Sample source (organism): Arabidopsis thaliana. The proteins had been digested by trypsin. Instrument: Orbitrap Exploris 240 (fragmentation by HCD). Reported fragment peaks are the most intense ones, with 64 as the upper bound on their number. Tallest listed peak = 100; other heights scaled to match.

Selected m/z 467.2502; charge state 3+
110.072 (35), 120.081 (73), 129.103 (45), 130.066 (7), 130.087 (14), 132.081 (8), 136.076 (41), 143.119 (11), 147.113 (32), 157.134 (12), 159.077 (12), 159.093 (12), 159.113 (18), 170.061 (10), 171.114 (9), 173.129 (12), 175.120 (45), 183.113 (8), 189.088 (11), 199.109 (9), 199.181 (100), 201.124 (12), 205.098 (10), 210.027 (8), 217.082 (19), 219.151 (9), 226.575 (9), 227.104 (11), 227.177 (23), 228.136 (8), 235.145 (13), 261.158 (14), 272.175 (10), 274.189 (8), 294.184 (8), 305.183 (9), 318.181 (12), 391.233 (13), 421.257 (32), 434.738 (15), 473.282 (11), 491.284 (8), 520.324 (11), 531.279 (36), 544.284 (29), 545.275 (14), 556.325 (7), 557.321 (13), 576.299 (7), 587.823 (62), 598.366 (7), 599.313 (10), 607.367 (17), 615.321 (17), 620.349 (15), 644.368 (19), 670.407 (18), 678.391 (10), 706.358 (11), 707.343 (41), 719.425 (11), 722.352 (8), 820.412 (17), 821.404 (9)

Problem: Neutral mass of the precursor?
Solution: 1398.729 Da, from (m/z − 1.00728) × 3.

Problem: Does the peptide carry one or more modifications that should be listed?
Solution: Negative.

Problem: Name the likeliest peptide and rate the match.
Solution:
- GETHPTVASVFVR | 0.99

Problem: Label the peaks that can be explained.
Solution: y1 at 175.120, y2 at 274.189, y3 at 421.257, y4 at 520.324, y5 at 607.367, y6 at 678.391, b7 at 722.352, a2 at 159.077, imm(H) at 110.072, imm(F) at 120.081